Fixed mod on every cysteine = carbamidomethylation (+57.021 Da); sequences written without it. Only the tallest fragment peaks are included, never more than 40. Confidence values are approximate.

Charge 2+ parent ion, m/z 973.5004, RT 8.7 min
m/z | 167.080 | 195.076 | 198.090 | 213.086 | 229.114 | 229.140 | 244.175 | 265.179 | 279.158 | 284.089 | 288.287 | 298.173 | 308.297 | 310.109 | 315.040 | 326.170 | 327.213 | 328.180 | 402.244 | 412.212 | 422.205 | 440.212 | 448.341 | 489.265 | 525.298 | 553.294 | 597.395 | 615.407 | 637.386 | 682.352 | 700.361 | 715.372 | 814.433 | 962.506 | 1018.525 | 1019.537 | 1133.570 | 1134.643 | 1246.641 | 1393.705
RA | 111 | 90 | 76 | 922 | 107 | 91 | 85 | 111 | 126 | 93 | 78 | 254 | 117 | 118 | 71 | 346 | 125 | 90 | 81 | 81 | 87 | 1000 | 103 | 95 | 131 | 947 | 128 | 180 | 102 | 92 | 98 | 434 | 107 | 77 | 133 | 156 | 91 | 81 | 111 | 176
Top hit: [+26.0157]-EGINIFLDGFVPTDNLR
Match confidence: probable, 90%
Backbone bonds with an ion: 10 of 16; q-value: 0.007; Organism: Plasmodium falciparum; Residues the ladder does not order: E1-G2, G9-F10, P12-D14, N15-R17
Fragment assignments:
440.212 → b_4
553.294 → b_5
213.086 → b_2
715.372 → y_6
326.170 → b_3
298.173 → a_3
1393.705 → y_12
1019.537 → y_9+i
1018.525 → y_9
525.298 → a_5
1246.641 → y_11
814.433 → y_7
700.361 → b_6
489.265 → internal IFLD
682.352 → b_6-H2O
1133.570 → y_10
195.076 → b_2-H2O
422.205 → b_4-H2O
402.244 → y_3

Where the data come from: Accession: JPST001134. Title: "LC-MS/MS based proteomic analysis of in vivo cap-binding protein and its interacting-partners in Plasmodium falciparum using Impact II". The sample analysed here came from Plasmodium falciparum 3D7. The sample: strain: 3D7. Proteolysis: trypsin. The mass spectrometer used for acquisition was impact II.